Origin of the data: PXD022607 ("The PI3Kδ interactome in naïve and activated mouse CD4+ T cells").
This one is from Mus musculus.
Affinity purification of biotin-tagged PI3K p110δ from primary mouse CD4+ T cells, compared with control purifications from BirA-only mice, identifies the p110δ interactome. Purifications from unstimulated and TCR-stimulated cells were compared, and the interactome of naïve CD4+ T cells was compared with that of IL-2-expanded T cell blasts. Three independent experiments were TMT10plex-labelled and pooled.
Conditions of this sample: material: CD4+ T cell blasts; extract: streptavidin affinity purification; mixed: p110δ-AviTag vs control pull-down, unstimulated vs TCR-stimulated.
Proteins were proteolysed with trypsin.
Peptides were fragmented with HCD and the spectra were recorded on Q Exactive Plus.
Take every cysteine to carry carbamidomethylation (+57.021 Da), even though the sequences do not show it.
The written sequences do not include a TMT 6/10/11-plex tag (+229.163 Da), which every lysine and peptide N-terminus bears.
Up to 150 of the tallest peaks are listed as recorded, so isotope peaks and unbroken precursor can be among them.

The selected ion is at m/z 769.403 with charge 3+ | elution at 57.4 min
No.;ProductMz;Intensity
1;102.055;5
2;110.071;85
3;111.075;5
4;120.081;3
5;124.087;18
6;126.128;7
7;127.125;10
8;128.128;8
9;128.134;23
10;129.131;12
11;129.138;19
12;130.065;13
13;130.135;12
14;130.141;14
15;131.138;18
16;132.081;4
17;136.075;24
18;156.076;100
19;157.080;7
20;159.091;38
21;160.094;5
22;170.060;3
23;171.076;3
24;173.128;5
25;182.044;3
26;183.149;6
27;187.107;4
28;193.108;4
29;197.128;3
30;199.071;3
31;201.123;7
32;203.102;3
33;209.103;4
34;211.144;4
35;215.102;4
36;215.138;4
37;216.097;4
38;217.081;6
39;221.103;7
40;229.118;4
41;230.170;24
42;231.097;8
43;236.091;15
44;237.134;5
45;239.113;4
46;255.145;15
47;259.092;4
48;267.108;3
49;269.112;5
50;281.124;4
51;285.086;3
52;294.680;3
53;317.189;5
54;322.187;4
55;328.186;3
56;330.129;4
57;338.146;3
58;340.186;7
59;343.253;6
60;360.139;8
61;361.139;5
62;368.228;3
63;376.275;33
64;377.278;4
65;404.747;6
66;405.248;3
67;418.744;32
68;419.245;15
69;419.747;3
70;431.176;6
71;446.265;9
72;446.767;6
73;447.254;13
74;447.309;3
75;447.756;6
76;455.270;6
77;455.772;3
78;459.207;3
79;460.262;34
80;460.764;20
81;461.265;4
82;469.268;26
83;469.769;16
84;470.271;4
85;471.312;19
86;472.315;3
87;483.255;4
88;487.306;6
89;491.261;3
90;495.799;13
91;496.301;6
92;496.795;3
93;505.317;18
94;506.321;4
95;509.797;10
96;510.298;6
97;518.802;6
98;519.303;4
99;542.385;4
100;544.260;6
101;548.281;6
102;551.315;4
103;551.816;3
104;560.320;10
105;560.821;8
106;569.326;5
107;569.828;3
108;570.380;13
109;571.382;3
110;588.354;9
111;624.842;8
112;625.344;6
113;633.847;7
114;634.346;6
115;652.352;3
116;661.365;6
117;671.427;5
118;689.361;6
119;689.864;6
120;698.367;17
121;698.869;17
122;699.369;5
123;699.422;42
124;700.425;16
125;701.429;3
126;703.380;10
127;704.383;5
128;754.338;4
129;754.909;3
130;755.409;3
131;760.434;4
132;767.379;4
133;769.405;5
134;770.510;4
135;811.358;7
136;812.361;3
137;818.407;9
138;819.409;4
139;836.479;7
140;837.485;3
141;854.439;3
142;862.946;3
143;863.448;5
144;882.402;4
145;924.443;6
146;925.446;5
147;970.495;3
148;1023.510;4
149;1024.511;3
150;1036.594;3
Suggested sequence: LQVEHTVTEEITDVDLVH (99%)
Formula: C98[13C]4H165N24[15N]O35
Monoisotopic mass: 2305.2004 Da
Share of listed intensity explained: 67%
Bond coverage: 16 of 17
Neutral mass: 2305.187 Da
Peaks accounted for: y1 156.08, Imm-H 110.07, b4 699.42, b6-H2O^2 460.26, b5^2 418.74, b6^2 469.27, whole tag 230.17, reporter 128.13, b6-H2O^2+i 460.76, reporter 129.14, b2 471.31, reporter 131.14, b10^2+i 698.87, b10^2 698.37, b4+i 700.43, b6^2+i 469.77, b5^2+i 419.25, y2 255.15, reporter 130.14, b3 570.38, reporter 130.14, reporter 129.13, b8-H2O^2 560.32, b7-H2O^2 509.80, reporter 127.13, b9-H2O^2 624.84, reporter 128.13, internal TEE 360.14, b8-H2O^2+i 560.82, internal TE 231.10, internal TV 201.12, internal HT-H2O 221.10, b9^2 633.85, reporter 126.13, b5 836.48, y1+i 157.08, b1 343.25, b9^2+i 634.35, b10-H2O^2 689.36, internal TD 217.08, b10-H2O^2+i 689.86, internal TDVD 431.18, b7-H2O^2+i 510.30, b7^2 518.80, b9-H2O^2+i 625.34, internal TV-CO 173.13, Imm-E 102.06, precursor^3 769.41, b8^2 569.33, a4 671.43, y2-H2O 237.13, Imm-H+i 111.08, b13^2+i 863.45, b10^2+2i 699.37, internal VE 229.12, internal DVD 330.13, internal HT 239.11, b7^2+i 519.30, internal IT 215.14, a3 542.39, internal DV 215.10, y4 483.26, b6-H2O^2+2i 461.27, b6^2+2i 470.27, internal EE 259.09, internal DV-CO 187.11, b2+i 472.32, internal TD-H2O 199.07, b11^2 754.91, b13-NH3^2 854.44, b3+i 571.38, internal IT-H2O 197.13, b4+2i 701.43, b5^2+2i 419.75, internal VTEE 459.21, b5+i 837.49, b11^2+i 755.41, internal VDL 328.19, b8^2+i 569.83, internal EH 267.11, b13^2 862.95, b7 1036.59, y3 368.23, internal TE-CO 203.10